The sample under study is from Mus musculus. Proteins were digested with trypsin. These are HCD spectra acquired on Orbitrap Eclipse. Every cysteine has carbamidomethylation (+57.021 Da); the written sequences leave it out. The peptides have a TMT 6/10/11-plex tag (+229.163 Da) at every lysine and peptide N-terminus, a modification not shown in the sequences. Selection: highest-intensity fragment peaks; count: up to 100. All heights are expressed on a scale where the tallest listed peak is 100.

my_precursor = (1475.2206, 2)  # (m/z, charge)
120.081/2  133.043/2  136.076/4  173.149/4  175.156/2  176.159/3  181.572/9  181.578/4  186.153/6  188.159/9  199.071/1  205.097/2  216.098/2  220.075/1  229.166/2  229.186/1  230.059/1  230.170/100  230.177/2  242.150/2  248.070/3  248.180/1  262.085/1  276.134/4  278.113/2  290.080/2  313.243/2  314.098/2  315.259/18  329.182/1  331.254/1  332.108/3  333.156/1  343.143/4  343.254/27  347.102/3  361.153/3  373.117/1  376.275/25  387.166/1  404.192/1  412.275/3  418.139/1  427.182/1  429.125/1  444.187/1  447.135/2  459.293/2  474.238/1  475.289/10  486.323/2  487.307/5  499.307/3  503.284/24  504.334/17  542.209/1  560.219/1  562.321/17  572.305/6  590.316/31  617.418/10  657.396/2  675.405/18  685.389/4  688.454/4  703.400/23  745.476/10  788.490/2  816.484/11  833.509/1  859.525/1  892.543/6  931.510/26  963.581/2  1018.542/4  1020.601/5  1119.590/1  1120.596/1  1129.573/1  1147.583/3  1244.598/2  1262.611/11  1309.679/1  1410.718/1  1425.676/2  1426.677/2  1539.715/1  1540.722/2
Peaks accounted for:
y1 376.275
y2 504.334
y3 617.418
y4 688.454
y5 745.476
y6 892.543
y7 963.581
y8 1020.601
y10 1309.679
y11 1410.718
b1 343.254
b2 503.284
b3 590.316
b4 703.400
b5 816.484
b6 931.510
b7 1018.542
b8 1147.583
b9 1262.611
b10 1425.676
b11 1539.715
y2-H2O 486.323
y2-NH3 487.307
b3-H2O 572.305
b4-H2O 685.389
b8-H2O 1129.573
b9-H2O 1244.598
a1 315.259
a2 475.289
a3 562.321
a4 675.405
a5 788.490
a8 1119.590
internal FG 205.097
internal NT 216.098
internal CS-CO 220.075
internal CS-H2O 230.059
internal LQ 242.150
internal CS 248.070
internal TC 262.085
internal GAF 276.134
internal YN 278.113
internal CE 290.080
internal DSE-H2O 314.098
internal DSE 332.108
internal GAFG 333.156
internal CSL-H2O 343.143
internal CEG 347.102
internal CSL 361.153
internal CEGA 418.139
internal DSED 447.135
internal CSLL 474.238
imm(F) 120.081
imm(C(cam)) 133.043
imm(Y) 136.076
tag ion 230.170
a8+i 1120.596
b10+i 1426.677
b11+i 1540.722
ID: LCSLLDSEDYNTCEGAFGALQK (secure)
Chemical formula: C121[13C]8H203N29[15N]2O43S2
Explained intensity: 87%
Cleavages seen: 20 of 21
Protein: Transportin-1 (Tnpo1, Q8BFY9)
Species: Mus musculus
Precursor neutral mass: 2948.427 Da
Order not fixed by the main ion series: C13-E14